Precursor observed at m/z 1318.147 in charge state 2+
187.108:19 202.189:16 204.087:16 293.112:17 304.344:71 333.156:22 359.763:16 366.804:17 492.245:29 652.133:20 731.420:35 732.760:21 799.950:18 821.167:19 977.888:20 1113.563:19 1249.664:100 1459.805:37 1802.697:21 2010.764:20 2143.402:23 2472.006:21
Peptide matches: {"YEGGIYSEYNPIPGINHIVSVAGW": "60%"}
Neutral mass: 2634.279 Da
Fragment annotation:
m/z 293.112: b(2)+
m/z 333.156: y(3)+
m/z 1249.664: y(12)+
m/z 1459.805: y(14)+

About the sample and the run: The digesting enzyme was trypsin. Instrument: Q Exactive.